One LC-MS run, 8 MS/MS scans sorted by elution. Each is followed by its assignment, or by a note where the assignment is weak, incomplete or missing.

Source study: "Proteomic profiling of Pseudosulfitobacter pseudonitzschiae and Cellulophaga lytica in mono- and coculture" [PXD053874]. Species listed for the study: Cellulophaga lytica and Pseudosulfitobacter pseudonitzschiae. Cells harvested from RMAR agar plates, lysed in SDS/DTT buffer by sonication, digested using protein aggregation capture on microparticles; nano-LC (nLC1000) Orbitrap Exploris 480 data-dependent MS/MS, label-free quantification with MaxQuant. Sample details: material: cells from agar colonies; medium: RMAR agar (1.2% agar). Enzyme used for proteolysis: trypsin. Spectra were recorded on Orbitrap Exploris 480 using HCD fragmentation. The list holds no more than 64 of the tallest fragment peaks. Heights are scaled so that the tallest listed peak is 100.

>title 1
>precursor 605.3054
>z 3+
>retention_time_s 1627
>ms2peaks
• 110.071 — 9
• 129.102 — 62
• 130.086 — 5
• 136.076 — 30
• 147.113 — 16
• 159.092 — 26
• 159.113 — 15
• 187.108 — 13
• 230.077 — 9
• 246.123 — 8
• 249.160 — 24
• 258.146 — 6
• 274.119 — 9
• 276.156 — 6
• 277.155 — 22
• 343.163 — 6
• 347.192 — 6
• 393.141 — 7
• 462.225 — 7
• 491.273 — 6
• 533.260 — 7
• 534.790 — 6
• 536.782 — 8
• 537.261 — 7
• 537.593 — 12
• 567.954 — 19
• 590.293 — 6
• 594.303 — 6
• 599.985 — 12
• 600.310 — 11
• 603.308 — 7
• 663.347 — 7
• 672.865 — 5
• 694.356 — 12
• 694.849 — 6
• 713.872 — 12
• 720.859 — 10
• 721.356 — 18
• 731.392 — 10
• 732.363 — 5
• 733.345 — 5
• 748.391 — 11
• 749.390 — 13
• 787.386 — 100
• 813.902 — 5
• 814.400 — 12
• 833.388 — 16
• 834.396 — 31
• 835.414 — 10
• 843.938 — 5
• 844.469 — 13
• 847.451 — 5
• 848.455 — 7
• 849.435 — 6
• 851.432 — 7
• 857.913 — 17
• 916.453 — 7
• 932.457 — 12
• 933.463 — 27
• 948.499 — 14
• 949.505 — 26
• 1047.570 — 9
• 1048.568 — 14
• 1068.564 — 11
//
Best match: VSWDNYVTVSKADAEK isolated at M+2
ID confidence: 98%
Monoisotopic mass: 1810.8737 Da
Matched intensity: 38%
Taxon: Cellulophaga lytica
Residues whose order the peaks leave open: V1-S2, W3-Y6, S10-K11
Ions assigned:
147.113 y1
276.156 y2
347.192 y3
462.225 y4
533.260 y5
748.391 y7
847.451 y8
948.499 y9
1047.570 y10
187.108 b2
733.345 b13++
833.388 b15++
129.102 y1-H2O
130.086 y1-NH3
258.146 y2-H2O
159.113 a2
393.141 internal-DNY
136.076 immonium Y
159.092 immonium W
749.390 y7 iso1
848.455 y8 iso1
949.505 y9 iso1
1048.568 y10 iso1

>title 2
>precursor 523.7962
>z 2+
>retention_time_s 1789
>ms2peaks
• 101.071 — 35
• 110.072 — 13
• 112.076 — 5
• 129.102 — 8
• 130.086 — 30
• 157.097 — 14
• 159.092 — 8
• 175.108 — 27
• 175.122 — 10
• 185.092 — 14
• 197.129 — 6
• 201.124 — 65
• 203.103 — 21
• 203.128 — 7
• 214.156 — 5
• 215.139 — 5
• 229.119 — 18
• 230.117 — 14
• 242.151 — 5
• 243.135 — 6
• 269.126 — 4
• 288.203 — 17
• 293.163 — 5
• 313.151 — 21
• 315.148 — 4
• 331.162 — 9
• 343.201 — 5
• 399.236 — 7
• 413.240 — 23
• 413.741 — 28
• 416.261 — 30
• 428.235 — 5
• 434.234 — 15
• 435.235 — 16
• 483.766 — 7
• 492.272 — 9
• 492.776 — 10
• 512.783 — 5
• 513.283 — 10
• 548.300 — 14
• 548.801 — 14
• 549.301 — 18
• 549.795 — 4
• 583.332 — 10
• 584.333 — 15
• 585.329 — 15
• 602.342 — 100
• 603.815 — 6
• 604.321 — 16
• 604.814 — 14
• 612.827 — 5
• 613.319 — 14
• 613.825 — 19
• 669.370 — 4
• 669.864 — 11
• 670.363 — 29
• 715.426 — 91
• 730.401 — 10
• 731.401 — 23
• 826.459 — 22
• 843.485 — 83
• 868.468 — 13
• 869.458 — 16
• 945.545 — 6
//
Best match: TTQLWQIR isolated at M+1
ID confidence: 99%
Monoisotopic mass: 1044.5716 Da
Matched intensity: 46%
Taxon: Cellulophaga lytica
Residues whose order the peaks leave open: I7-R8
Ions assigned:
288.203 y2
416.261 y3
602.342 y4
715.426 y5
843.485 y6
203.103 b2
331.162 b3
399.236 y3-NH3
584.333 y4-H2O
293.163 y4-NH3++
826.459 y6-NH3
185.092 b2-H2O
313.151 b3-H2O
175.108 a2
214.156 internal-QL-CO
242.151 internal-QL
315.148 internal-WQ
101.071 immonium Q
159.092 immonium W

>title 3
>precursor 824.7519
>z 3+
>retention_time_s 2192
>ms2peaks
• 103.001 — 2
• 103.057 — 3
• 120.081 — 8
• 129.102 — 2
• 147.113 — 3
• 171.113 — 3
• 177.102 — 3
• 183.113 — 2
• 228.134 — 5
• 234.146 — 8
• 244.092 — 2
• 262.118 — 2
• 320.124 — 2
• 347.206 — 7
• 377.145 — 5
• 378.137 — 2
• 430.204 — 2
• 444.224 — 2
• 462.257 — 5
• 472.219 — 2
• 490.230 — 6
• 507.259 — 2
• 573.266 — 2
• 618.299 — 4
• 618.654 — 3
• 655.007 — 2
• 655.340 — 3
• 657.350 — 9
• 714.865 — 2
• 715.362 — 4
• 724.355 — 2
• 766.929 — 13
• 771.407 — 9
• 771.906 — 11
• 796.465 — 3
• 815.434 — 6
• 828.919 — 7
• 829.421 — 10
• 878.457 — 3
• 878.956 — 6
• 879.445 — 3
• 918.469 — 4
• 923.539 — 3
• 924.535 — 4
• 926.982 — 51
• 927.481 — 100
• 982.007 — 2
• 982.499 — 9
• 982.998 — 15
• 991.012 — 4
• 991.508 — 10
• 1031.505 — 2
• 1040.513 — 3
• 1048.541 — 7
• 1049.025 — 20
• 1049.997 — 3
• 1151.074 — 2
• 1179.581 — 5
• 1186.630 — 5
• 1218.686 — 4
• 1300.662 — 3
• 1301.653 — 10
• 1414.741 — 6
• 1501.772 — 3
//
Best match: LGGFDQPVDLDNIVEINRENGR isolated at M+2
ID confidence: 80%
Alternatives: LGGFDQ[+0.9840]PVDLDNIVEINRENGR isolated at M+1 [5%]
The extra dalton could be deamidation or an isotope peak.
Taxon: Cellulophaga lytica
Ions assigned under the best match:
657.350 y11++
714.865 y12++
771.407 y13++
828.919 y14++
878.457 y15++
926.982 y16++
991.012 y17++
171.113 b2
228.134 b3
490.230 b5
918.469 y16-NH3++
982.007 y17-H2O++
982.499 y17-NH3++
472.219 b5-H2O
262.118 internal-GGF
320.124 internal-GFD
377.145 internal-GGFD
120.081 immonium F
715.362 y12++ iso1
771.906 y13++ iso1
829.421 y14++ iso1
878.956 y15++ iso1
927.481 y16++ iso1
982.998 y17-NH3++ iso1
991.508 y17++ iso1

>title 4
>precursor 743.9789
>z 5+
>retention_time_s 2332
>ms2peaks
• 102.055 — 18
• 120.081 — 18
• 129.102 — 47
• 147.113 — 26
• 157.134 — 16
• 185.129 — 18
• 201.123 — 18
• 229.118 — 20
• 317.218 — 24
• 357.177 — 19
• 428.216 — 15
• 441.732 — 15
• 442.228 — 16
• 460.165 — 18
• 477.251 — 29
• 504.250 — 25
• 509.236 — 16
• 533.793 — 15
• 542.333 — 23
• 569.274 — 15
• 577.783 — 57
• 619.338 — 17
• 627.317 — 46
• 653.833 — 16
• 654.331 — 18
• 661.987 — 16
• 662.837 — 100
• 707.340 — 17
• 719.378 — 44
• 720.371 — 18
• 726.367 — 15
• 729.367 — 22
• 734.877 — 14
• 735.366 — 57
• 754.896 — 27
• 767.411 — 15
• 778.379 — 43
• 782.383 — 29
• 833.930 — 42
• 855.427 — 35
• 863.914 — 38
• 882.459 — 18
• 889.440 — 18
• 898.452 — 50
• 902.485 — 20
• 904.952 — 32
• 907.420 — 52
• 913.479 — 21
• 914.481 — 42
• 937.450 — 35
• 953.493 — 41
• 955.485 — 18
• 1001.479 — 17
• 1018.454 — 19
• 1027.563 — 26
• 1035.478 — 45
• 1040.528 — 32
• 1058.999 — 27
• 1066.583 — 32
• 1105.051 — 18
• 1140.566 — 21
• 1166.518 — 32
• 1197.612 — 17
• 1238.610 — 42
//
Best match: HDKTPGTVGNFVALAEGNLENSVKPQGTPYYNGLK
ID confidence: 90%
Monoisotopic mass: 3714.8642 Da
Matched intensity: 35%
Taxon: Cellulophaga lytica
Residues whose order the peaks leave open: H1-N10, E16-N18, L19-P25, Q26-G27, T28-N32, G33-L34
Ions assigned:
147.113 y1
317.218 y3
955.485 y8
1140.566 y10
504.250 b10++
577.783 b11++
627.317 b12++
662.837 b13++
442.228 b13+++
719.378 b14++
754.896 b15++
904.952 b18++
129.102 y1-H2O
767.411 y14-H2O++
889.440 y16-NH3++
569.274 b11-NH3++
653.833 b13-H2O++
357.177 internal-NLE
102.055 immonium E
120.081 immonium F
654.331 b13-H2O++ iso1

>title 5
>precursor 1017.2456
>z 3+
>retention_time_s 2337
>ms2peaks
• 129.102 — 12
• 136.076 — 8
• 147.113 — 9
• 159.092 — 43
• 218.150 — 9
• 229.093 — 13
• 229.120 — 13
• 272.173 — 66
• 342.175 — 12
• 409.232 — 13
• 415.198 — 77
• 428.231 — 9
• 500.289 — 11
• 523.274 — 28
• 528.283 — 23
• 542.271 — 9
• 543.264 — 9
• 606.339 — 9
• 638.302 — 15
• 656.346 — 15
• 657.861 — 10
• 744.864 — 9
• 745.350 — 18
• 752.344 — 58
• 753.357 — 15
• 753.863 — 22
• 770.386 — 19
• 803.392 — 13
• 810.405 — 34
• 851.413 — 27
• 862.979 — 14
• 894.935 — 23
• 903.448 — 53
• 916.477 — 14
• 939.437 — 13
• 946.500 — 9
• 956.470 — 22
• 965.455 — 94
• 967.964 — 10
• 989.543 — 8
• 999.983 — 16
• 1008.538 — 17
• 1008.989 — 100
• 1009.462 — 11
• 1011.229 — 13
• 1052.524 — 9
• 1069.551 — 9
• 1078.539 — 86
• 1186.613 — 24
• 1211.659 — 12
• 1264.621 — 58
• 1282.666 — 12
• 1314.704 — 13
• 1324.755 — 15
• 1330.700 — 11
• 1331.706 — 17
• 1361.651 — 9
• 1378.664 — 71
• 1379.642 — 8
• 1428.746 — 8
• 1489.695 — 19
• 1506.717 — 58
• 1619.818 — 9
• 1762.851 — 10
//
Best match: IAQTEINKLAELPSLIKGNVIGQDDAVAK isolated at M+1
ID confidence: 90%
Monoisotopic mass: 3047.6867 Da
Matched intensity: 11%
Taxon: Cellulophaga lytica
Residues whose order the peaks leave open: I1-E11, P13-I16, G18-V20, G22-V27
Ions assigned:
147.113 y1
218.150 y2
803.392 y8
916.477 y9
1186.613 y12
1314.704 y13
657.861 y13++
862.979 y17++
1211.659 b11
606.339 b11++
1324.755 b12
129.102 y1-H2O
1011.229 precursor-NH3+++

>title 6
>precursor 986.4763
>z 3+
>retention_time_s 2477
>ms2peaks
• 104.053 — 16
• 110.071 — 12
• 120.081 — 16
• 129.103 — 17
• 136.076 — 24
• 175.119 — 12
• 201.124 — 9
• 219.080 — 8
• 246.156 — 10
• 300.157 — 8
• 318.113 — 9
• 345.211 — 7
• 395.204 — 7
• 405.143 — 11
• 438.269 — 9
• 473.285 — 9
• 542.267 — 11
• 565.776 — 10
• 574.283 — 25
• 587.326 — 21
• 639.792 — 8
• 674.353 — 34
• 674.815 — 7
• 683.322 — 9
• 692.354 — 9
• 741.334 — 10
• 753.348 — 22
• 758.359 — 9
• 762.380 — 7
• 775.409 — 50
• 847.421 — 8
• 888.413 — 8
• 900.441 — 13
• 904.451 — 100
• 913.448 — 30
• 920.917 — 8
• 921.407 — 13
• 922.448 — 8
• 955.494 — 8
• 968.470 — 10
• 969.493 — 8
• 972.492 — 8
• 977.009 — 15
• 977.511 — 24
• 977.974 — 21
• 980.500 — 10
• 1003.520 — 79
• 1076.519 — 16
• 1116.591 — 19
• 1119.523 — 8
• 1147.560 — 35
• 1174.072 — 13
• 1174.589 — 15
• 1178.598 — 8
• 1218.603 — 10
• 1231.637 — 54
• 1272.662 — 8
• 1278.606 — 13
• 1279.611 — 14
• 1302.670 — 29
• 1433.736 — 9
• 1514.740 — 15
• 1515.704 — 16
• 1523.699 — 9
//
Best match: GIYTAHNGVYAMSASMADLVETSNNIAR isolated at M+1
ID confidence: 99%
Monoisotopic mass: 2955.3855 Da
Matched intensity: 66%
Taxon: Cellulophaga lytica
Residues whose order the peaks leave open: G1-V9, A14-S15, N25-I26
Ions assigned:
175.119 y1
246.156 y2
473.285 y4
587.326 y5
674.353 y6
775.409 y7
904.451 y8
1003.520 y9
1116.591 y10
1231.637 y11
1302.670 y12
913.448 b9
1076.519 b10
1147.560 b11
574.283 b11++
1278.606 b12
639.792 b12++
683.322 b13++
1523.699 b15
920.917 b18++
565.776 b11-NH3++
674.815 b13-NH3++
753.348 b15-H2O++
219.080 internal-MS
300.157 internal-ADL
318.113 internal-MAD
405.143 internal-SMAD
104.053 immonium M
110.071 immonium H
136.076 immonium Y
1279.611 b12 iso1

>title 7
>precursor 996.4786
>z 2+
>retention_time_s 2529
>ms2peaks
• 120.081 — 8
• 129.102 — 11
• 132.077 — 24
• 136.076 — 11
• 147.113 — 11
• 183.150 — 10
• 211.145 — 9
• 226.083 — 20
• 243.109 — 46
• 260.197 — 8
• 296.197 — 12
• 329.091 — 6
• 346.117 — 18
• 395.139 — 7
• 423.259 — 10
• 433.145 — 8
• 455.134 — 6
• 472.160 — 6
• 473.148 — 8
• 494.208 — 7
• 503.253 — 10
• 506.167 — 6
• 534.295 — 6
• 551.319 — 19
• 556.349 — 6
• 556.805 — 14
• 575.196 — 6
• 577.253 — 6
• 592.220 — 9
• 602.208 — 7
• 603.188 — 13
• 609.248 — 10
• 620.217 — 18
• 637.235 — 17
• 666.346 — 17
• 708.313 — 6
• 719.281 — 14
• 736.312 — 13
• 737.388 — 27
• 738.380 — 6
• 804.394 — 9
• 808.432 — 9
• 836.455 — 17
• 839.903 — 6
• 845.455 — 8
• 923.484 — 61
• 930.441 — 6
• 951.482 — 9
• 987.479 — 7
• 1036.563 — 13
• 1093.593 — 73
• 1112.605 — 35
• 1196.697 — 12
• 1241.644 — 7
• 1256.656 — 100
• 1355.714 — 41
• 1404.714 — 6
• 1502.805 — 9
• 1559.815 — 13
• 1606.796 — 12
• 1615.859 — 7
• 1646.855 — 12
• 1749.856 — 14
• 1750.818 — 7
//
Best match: NQCSGFVYGISVADQYIK
ID confidence: 90%
Taxon: Cellulophaga lytica
Ions assigned:
147.113 y1
260.197 y2
423.259 y3
551.319 y4
666.346 y5
737.388 y6
836.455 y7
923.484 y8
1036.563 y9
1093.593 y10
1256.656 y11
1355.714 y12
1502.805 y13
1559.815 y14
1646.855 y15
1749.856 y16
243.109 b2
346.117 b3
433.145 b4
637.235 b6
736.312 b7
129.102 y1-H2O
534.295 y4-NH3
930.441 y17-H2O++
226.083 b2-NH3
329.091 b3-NH3
472.160 b5-H2O
473.148 b5-NH3
620.217 b6-NH3
719.281 b7-NH3
609.248 a6
708.313 a7
987.479 precursor-H2O++
395.139 internal-CSGF
120.081 immonium F
136.076 immonium Y

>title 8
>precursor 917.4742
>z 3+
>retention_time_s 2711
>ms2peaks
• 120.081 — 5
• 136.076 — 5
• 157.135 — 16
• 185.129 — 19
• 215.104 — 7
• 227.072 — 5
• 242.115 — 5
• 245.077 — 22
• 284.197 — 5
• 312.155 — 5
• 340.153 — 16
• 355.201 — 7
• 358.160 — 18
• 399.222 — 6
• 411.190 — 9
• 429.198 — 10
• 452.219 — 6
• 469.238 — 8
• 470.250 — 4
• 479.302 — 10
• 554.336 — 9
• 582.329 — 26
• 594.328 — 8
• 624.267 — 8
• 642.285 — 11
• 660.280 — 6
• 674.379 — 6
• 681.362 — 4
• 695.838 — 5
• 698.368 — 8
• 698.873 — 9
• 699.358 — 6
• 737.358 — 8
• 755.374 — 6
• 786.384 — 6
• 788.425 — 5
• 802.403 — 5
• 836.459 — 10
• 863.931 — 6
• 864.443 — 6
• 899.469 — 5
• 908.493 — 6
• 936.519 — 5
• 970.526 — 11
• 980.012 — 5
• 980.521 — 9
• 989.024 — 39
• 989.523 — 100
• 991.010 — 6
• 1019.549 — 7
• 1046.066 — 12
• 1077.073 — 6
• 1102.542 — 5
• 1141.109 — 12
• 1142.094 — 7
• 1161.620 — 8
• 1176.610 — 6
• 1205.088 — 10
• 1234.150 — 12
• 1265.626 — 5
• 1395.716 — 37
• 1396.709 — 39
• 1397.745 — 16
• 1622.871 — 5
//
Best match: EDLASGSIPGSINLPFTDVLEDGKFK isolated at M+1
ID confidence: 90%
Monoisotopic mass: 2748.3858 Da
Matched intensity: 58%
Taxon: Cellulophaga lytica
Residues whose order the peaks leave open: E1-D2, S5-S7, P9-I12, N13-L14, P15-V19, L20-E21, G23-K26
Ions assigned:
479.302 y4
594.328 y5
836.459 y7
1395.716 y12
698.368 y12++
1622.871 y14
989.024 y18++
245.077 b2
358.160 b3
429.198 b4
660.280 b7
980.012 y18-H2O++
980.521 y18-NH3++
340.153 b3-H2O
411.190 b4-H2O
642.285 b7-H2O
242.115 internal-PGS
355.201 internal-GSIP
582.329 internal-PGSINL
120.081 immonium F
698.873 y12++ iso1
989.523 y18++ iso1
1396.709 y12 iso1